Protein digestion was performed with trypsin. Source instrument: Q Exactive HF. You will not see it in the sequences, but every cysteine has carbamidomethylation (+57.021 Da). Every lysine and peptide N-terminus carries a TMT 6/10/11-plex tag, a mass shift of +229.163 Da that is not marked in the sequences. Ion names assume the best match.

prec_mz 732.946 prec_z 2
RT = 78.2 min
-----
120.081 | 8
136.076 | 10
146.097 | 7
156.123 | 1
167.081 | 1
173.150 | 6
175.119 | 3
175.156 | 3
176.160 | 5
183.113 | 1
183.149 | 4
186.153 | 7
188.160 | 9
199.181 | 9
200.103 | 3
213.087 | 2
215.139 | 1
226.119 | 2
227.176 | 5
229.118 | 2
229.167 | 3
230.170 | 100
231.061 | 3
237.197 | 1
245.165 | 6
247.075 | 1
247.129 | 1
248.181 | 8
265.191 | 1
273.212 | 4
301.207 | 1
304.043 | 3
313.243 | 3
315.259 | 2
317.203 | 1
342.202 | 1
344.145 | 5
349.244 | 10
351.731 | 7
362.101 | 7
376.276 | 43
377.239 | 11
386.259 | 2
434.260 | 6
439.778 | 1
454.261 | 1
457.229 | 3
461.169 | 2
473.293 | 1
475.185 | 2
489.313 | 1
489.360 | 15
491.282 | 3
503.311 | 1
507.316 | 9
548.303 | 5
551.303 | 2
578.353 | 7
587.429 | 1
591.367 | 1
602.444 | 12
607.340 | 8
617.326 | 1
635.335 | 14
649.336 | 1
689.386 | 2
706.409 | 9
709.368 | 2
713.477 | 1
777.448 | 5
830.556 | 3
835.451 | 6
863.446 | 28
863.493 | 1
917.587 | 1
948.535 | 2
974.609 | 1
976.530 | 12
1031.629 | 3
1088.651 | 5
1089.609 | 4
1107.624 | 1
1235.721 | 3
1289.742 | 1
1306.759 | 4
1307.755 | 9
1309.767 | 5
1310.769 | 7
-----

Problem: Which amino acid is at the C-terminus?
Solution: K, that is, lysine.

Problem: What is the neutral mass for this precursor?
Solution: 1463.877 Da [(m/z − 1.00728) × 2].

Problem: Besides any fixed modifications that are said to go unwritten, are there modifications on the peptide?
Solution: No reportable modification.

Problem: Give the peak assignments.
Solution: y1 +K 376.276, y2 +L 489.360, y3 +L 602.444, y5 +VE 830.556, y6 +S 917.587, y7 +G 974.609, y8 +G 1031.629, y9 +G 1088.651, b1 +F 377.239, b2 +G 434.260, b3 +G 491.282, b4 +G 548.303, b5 +S 635.335, b7 +VE 863.446, b8 +L 976.530, b9 +L 1089.609, y4-H2O 713.477, y8-H2O++ 507.316, b5-H2O 617.326, a1 349.244, a5 607.340, a7 835.451, a8 948.535, VEL internal 342.202, Imm-F 120.081, intact tag 230.170

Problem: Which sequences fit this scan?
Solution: FGGGSVELLK (confidence 99%)

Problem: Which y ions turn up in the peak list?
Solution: y1, y2, y3, y5, y6, y7, y8 and y9.

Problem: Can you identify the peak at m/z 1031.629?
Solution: Ion y8 is the peak at m/z 1031.629: the last 8 residues (GGSVELLK), charge 1+.